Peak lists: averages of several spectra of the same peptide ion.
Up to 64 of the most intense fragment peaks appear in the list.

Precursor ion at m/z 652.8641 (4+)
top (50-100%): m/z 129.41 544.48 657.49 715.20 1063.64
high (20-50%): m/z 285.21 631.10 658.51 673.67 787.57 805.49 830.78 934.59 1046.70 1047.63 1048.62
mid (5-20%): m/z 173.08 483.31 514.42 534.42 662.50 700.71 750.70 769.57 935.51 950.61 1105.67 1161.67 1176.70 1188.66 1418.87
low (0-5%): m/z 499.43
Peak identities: 544.48 (y5), 657.49 (y6), 1063.64 (y9), 662.50 (b6), 1046.70 (b10), 673.67 (b13^2), 483.31 (b14^3), 830.78 (b16^2), 769.57 (y7-17), 715.20 (b14-18^2), 1418.87 (a14), 658.51 (y6 13C)
ID: KLPSVHLGVDEIGTVNYEIGNLIK [90%]
Molecular formula: C118H194N30O36
Explained intensity: 50%
Bonds covered: 8 of 23

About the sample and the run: Sample source (organism): Zea mays. Fragment ions were generated by HCD. Expect fragment mass errors of up to 0.5 m/z.